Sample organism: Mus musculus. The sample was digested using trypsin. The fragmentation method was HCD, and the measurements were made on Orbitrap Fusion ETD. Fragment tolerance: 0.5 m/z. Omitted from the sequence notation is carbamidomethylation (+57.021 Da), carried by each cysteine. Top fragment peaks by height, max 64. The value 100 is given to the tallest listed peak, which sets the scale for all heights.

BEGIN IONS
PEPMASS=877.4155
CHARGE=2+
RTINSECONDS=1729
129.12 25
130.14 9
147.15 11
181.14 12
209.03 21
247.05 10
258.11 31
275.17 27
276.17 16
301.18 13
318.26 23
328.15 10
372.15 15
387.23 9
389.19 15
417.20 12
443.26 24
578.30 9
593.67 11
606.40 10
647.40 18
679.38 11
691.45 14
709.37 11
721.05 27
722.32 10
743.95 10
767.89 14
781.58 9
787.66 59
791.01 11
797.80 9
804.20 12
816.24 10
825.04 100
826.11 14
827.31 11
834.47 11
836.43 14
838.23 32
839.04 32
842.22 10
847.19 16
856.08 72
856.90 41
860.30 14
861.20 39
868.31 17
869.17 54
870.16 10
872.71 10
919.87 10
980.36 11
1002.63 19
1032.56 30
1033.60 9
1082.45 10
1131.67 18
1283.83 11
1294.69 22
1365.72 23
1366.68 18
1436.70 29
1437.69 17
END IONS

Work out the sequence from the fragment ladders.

Charge 2+ and m/z 877.4155 put the neutral mass of the precursor at 1752.816 Da.

y-ion series, C-terminus onward, starting at 19.018 (water plus a proton):
y1 147.15: +128.13 = K/Q
y2 276.17: +129.02 = E
y 691.45: +415.28 = an open gap
y 1032.56: +341.11 = an open gap
y 1131.67: +99.11 = V
y 1294.69: +163.02 = Y
y 1365.72: +71.03 = A
y 1436.70: +70.98 = A
Subtract the last y ion from the whole peptide (MH+): 317.12 = maybe M + W; order not shown

Take a proton (1.007) as the start and read the b series from the N-terminus:
b 181.14: +180.13 = an open gap
b 318.26: +137.12 = H
b 389.19: +70.93 = A
b 722.32: +333.13 = maybe F + W, or M(+15.99) + W; order not shown
b 836.43: +114.11 = N

Given the precursor mass, the b ion at 836.43 and the y ion at 691.45 break bonds that are 226.95 apart: maybe A + R, or K/Q + V, or L/I + N; order not shown

Combined: <gap 180.13>HAAYVN<gap 226.95><gap 415.28>E(K/Q). These steps give only the mass of each gap.

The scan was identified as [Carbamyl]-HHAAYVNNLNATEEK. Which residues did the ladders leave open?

180.13 = [Carbamyl]-H (calculated 180.065)
226.95 = NL (calculated 227.127)
415.28 = NATE (calculated 415.170)
Peptide mass: 1752.818 Da (calculated).

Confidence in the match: 0.85
Peak assignments: [(129.12, "y1-H2O"), (147.15, "y1"), (181.14, "b1"), (276.17, "y2"), (318.26, "b2"), (387.23, "y3-H2O"), (389.19, "b3"), (691.45, "y6"), (722.32, "b6"), (787.66, "y14^2"), (836.43, "b7"), (1032.56, "y9"), (1033.60, "y9 M+1"), (1131.67, "y10"), (1294.69, "y11"), (1365.72, "y12"), (1366.68, "y12 M+1"), (1436.70, "y13"), (1437.69, "y13 M+1")]